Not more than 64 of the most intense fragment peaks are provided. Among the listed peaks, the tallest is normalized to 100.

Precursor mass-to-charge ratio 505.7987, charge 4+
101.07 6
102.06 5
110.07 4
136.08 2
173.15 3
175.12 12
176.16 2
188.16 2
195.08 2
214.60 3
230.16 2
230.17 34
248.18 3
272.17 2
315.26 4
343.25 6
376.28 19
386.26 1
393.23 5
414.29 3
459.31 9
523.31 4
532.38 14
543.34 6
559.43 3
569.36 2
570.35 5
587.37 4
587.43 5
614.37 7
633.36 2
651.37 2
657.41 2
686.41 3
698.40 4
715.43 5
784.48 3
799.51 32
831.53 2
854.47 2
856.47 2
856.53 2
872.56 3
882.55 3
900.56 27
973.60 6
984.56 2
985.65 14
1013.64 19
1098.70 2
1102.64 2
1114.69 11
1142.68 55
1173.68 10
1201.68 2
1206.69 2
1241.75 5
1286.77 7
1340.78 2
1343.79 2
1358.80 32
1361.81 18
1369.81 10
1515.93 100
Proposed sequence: [TMT6plex]-K[TMT6plex]PDTIEVQQM[Oxidation]K[TMT6plex]
Chance of being right: 0.99
PTMs: a TMT 6/10/11-plex tag on the N-terminus, a TMT 6/10/11-plex tag on K1, oxidation on M10 and a TMT 6/10/11-plex tag on K11; Formula: C80[13C]12H157N18[15N]3O26S; Calculated mass: 2019.1643 Da; Bonds covered: 9 of 10; Neutral mass: 2019.166 Da; Order not fixed by the main ion series: P2-D3
Fragment assignments:
101.07 Imm-Q
102.06 Imm-E
230.17 intact tag
376.28 y1
459.31 y2-CH4SO
523.31 y2
559.43 a1
587.37 y3-CH4SO
587.43 b1
633.36 y3-H2O
651.37 y3
715.43 y4-CH4SO
799.51 b3
872.56 a4
882.55 b4-H2O
900.56 b4
985.65 a5
1013.64 b5
1114.69 a6
1142.68 b6
1241.75 b7
1369.81 b8

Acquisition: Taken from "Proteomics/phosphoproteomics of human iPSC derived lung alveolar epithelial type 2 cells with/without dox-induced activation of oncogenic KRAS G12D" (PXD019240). The analysed material came from Homo sapiens. Conditions of this sample: strain: iPSC line with NKX2-1 GFP and SFTPC tdTomato reporters; material: iPSC-derived alveolar epithelial type 2 cells; genotype: doxycycline-inducible KRAS G12D in AAVS1; extract: whole proteome; tmt mix: doxycycline vs vehicle. The digest was prepared with trypsin. Instrument used: Q Exactive HF-X. The software merged each recognised isotope cluster into one peak at charge 1.